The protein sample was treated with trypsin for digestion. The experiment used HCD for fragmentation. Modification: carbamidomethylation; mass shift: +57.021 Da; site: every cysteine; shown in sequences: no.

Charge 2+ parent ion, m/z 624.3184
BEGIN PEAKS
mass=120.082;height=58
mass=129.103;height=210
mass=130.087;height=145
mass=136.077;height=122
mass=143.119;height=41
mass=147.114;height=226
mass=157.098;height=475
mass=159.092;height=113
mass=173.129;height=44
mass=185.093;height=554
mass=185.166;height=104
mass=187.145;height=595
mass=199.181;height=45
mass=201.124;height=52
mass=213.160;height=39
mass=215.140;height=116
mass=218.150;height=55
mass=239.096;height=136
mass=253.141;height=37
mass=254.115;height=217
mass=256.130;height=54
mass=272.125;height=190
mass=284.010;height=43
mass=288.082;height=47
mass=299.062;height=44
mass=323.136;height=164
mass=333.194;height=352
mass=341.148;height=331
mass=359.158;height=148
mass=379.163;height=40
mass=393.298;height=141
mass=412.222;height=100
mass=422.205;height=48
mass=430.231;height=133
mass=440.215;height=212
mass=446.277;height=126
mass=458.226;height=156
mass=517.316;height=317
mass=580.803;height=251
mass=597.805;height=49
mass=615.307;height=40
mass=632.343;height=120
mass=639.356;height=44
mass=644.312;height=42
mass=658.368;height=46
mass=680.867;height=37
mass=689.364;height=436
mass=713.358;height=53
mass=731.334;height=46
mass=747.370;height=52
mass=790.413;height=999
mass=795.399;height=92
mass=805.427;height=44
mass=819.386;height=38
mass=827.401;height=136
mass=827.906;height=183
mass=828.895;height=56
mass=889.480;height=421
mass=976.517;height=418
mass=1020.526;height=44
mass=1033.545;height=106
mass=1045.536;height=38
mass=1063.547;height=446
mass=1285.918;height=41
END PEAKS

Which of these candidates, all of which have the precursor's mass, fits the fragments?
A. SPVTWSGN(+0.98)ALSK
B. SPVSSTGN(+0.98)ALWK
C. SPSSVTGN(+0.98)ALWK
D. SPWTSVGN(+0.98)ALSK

The answer is C. The b and y ion matches total 4 for A, 12 for B, 15 for C and 4 for D.

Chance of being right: 99%
Peak identities: 129.103: y1-H2O; 130.087: y1-NH3; 147.114: y1; 157.098: a2; 159.092: immonium W; 173.129: int. VT-CO; 185.093: b2; 201.124: int. VT; 254.115: b3-H2O; 272.125: b3; 333.194: y2; 341.148: b4-H2O; 359.158: b4; 430.231: a5; 440.215: b5-H2O; 446.277: y3; 458.226: b5; 517.316: y4; 580.803: y11²⁺; 632.343: y5; 689.364: y6; 790.413: y7; 889.480: y8; 976.517: y9; 1045.536: y10-H2O; 1063.547: y10